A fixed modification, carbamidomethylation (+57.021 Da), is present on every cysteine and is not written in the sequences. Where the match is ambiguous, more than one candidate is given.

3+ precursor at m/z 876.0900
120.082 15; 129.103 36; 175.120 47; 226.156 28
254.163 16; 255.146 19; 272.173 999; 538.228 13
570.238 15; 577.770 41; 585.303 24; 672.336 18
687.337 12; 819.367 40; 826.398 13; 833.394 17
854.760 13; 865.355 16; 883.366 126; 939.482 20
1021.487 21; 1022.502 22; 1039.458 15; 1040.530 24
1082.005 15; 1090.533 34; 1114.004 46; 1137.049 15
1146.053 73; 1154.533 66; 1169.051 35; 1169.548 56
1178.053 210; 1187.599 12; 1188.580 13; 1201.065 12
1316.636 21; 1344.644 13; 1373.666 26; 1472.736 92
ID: KPPSEASELTFEGVPM[Oxidation]THSPTDPR
Match confidence: 99%
Modified residues: oxidation on M16
Calculated monoisotopic mass: 2625.2381 Da
Bonds covered: 13 of 23
Protein match: Myosin light chain kinase 2, skeletal/cardiac muscle (MYLK2, Q9H1R3)
Position in protein: 166-189
Protein's organism: Homo sapiens
Neutral mass: 2625.248 Da
Stretches of unproven order: P3-E8, P15-H18, P20-D22
Labelled peaks:
120.08 → F immonium
175.12 → y1
226.16 → b2
254.16 → y2-H2O
255.15 → y2-NH3
272.17 → y2
570.24 → int(PM[Oxidation]THS)
577.77 → y10++
585.30 → y5
672.34 → y6
687.34 → b13++
826.40 → b8
833.39 → y23+++
854.76 → p-CH4SO+++
939.48 → b9
1021.49 → b19++
1040.53 → b10
1090.53 → y10-CH4SO
1154.53 → y10
1169.05 → b22-H2O++
1169.55 → b22-NH3++
1178.05 → b22++
1187.60 → b11
1201.07 → y22++
1316.64 → b12
1373.67 → b13
1472.74 → b14

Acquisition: The material is from Homo sapiens. The protease here was trypsin. The data were collected using HCD fragmentation.